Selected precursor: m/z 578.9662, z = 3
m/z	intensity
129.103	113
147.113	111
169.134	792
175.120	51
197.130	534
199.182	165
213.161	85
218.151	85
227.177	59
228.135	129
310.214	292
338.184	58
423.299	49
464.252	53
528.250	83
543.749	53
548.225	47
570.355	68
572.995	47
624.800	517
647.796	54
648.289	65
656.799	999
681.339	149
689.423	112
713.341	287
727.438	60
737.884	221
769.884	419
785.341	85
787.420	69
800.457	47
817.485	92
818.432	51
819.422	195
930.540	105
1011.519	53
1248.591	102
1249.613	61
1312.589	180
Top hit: PVLLPESERADYM[Oxidation]AK (very strong)
Formula: C76H123N19O25S
Calculated monoisotopic mass: 1733.8658 Da
Matched intensity: 84%
Bonds covered: 8 of 14
Protein: Sulfate adenylyltransferase (sat, A0A8S0WL52)
Protein positions: 15-29
Observed mass: 1733.877 Da
Specificity: one end was not made by the enzyme
Order taken from the database: P5-E6, S7-D11, Y12-M13
Peak labels: 129.103 = y1-H2O; 147.113 = y1; 169.134 = a2; 197.130 = b2; 199.182 = int. LL-CO; 213.161 = int. VL; 218.151 = y2; 227.177 = int. LL; 310.214 = b3; 423.299 = b4; 464.252 = y4-CH4SO; 528.250 = y4; 543.749 = y9^2+; 624.800 = y11-CH4SO^2+; 647.796 = y11-H2O^2+; 648.289 = y11-NH3^2+; 656.799 = y11^2+; 681.339 = y12-CH4SO^2+; 713.341 = y12^2+; 737.884 = y13-CH4SO^2+; 769.884 = y13^2+; 787.420 = y14-CH4SO^2+; 819.422 = y14^2+; 1248.591 = y11-CH4SO; 1312.589 = y11

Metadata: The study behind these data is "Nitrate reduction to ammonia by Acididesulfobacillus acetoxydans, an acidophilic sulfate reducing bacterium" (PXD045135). Derived from Acididesulfobacillus acetoxydans. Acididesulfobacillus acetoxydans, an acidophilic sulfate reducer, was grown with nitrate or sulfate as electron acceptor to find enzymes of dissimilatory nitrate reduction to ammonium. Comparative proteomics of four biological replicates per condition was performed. Recorded for this sample: strain: DSM 29876; material: cells; medium: anoxic basal medium with glycerol and yeast extract; time: mid-exponential phase; treatment: sulfate as electron acceptor (20 mM sulfate). Digest: trypsin. Instrument: Orbitrap Exploris 480, HCD.